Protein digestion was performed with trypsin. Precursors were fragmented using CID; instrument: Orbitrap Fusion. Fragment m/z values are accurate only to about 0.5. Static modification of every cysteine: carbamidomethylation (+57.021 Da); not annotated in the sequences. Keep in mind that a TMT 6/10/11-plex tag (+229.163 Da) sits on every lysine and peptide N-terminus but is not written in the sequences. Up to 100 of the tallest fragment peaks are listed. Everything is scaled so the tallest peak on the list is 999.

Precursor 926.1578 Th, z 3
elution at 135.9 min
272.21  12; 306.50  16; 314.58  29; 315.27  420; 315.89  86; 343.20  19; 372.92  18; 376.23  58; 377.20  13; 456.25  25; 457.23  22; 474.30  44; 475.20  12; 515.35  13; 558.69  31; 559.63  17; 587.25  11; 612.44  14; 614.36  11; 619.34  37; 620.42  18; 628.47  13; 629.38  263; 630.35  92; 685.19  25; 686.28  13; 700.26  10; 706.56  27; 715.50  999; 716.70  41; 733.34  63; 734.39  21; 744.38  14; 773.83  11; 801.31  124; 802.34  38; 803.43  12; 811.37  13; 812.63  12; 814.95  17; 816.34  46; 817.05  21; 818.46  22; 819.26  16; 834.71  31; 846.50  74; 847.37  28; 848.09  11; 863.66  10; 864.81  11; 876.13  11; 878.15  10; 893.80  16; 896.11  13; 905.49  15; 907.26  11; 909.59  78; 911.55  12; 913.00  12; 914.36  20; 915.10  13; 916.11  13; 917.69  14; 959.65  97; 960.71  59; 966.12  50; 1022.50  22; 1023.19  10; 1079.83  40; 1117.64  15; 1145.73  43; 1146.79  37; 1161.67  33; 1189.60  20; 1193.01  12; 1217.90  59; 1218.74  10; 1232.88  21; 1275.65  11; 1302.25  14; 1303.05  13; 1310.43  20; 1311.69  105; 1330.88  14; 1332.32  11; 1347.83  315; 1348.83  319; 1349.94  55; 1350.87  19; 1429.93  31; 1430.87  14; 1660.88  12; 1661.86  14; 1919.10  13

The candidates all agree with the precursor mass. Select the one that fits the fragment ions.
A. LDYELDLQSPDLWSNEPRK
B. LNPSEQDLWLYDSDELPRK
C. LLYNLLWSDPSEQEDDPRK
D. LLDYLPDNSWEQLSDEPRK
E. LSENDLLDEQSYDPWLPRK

The answer is C.

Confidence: 99%
Explained peaks:
- a1+, 315.27
- y1+, 376.23
- y1+ isotope, 377.20
- b2+, 456.25
- y7++, 558.69
- b3+, 619.34
- b3+ isotope, 620.42
- y3+, 629.38
- y3+ isotope, 630.35
- y10-H2O++, 706.56
- y10++, 715.50
- b4+, 733.34
- b4+ isotope, 734.39
- y12++, 816.34
- a5+, 818.46
- b5+, 846.50
- b5+ isotope, 847.37
- y13++, 909.59
- b6+ or b14++, 959.65
- y14++, 966.12
- y15++, 1022.50
- y16++, 1079.83
- b7+, 1145.73
- b7+ isotope, 1146.79
- y18++, 1217.90
- b8+, 1232.88
- b9+, 1347.83
- b9+ isotope, 1348.83
- b12+, 1660.88
- b12+ isotope, 1661.86